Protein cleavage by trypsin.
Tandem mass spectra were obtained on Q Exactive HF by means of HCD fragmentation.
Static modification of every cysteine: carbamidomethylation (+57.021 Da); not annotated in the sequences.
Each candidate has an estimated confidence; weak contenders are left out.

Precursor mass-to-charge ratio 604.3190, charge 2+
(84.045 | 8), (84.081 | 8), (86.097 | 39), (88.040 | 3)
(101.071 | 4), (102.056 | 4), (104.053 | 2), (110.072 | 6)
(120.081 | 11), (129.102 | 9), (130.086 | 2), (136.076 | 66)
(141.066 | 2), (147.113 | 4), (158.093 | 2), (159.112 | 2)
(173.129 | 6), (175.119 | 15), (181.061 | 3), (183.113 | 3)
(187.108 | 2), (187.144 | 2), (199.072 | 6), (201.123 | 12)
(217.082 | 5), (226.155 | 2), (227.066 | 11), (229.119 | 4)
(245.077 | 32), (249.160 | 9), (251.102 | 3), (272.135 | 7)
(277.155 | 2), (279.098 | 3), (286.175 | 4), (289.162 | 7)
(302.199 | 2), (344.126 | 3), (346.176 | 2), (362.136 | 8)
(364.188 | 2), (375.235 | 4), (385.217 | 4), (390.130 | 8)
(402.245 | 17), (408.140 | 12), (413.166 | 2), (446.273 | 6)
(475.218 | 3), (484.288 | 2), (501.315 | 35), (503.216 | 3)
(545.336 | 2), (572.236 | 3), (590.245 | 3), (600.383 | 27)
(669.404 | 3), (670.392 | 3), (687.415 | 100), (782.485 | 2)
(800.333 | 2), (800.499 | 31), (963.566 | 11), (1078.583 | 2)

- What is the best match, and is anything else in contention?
  EDYLSVVLNR
Probability: 99%

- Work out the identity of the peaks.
  84.045: imm E-H2O, 86.097: imm L/I, 88.040: imm D, 102.056: a1, 136.076: imm Y, 158.093: y1-NH3, 159.112: int SV-CO, 173.129: int LS-CO, 175.119: y1, 183.113: int LS-H2O, 187.108: int SV, 201.123: int LS, 217.082: a2, 227.066: b2-H2O, 245.077: b2, 249.160: int YL-CO, 251.102: int DY-CO, 272.135: y2-NH3, 277.155: int YL, 279.098: int DY, 286.175: int SVV, 289.162: y2, 346.176: int YLS-H2O, 364.188: int YLS, 385.217: y3-NH3, 390.130: b3-H2O, 402.245: y3, 408.140: b3, 484.288: y4-NH3, 501.315: y4, 503.216: b4-H2O, 590.245: b5-H2O, 600.383: y5, 669.404: y6-H2O, 670.392: y6-NH3, 687.415: y6, 782.485: y7-H2O, 800.499: y7, 963.566: y8, 1078.583: y9

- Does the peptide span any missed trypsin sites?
  It has none.

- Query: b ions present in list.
  b2 and b3.